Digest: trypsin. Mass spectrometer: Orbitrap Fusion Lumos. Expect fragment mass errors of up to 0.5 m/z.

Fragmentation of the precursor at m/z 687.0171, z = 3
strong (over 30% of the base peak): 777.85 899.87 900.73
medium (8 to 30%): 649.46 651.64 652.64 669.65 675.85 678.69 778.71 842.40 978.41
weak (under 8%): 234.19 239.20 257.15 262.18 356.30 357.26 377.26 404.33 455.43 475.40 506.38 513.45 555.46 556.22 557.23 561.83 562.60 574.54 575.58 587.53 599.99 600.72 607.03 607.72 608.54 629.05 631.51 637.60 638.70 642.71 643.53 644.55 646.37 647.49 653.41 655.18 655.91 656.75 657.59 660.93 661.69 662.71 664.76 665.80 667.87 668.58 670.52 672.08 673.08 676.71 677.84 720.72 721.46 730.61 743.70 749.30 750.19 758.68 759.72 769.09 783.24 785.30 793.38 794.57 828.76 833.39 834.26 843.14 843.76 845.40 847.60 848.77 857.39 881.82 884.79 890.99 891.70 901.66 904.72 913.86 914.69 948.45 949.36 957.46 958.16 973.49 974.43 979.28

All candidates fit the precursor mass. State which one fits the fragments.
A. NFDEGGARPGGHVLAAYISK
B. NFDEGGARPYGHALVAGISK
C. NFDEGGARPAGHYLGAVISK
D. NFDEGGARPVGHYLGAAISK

B = NFDEGGARPYGHALVAGISK.

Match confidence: 0.99
What each peak is:
- y18^2, 899.87
- y16^2, 777.85
- y17^2, 842.40
- y13-H2O^2, 675.85
- y19^3, 649.46
- b12^2, 651.64
- y12^2, 607.03
- y5, 475.40
- b2, 262.18